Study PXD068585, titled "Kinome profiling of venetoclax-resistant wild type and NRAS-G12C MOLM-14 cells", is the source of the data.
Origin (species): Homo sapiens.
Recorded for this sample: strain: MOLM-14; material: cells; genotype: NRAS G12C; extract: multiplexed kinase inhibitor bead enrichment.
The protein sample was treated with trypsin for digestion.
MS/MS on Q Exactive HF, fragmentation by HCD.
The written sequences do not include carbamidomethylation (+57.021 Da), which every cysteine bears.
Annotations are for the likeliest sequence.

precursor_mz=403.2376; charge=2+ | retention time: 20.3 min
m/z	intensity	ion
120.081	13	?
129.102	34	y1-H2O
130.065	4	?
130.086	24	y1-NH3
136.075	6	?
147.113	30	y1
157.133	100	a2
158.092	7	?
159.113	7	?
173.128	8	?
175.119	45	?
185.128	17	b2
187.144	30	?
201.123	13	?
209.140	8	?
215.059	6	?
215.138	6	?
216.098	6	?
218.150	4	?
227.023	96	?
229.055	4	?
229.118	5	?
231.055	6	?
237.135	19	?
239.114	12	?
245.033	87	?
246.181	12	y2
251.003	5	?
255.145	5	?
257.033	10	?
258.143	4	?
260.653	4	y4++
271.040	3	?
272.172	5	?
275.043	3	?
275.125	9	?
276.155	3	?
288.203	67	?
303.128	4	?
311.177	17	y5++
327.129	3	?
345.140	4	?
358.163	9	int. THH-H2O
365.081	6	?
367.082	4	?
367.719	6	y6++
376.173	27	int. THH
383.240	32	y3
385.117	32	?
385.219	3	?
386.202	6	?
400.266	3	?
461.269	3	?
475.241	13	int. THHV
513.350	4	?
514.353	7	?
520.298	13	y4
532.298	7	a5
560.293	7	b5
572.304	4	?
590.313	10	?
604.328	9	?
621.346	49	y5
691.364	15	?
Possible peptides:
  AITHHVK 99%
Chemical formula: C36H60N12O9
Precursor error: +0.0 ppm
Cleavages seen: 6 of 6
Source protein: Ribosomal protein S6 kinase alpha-3 (RPS6KA3, P51812)
Position in protein: 51-57
Organism: Homo sapiens
Measured neutral mass: 804.461 Da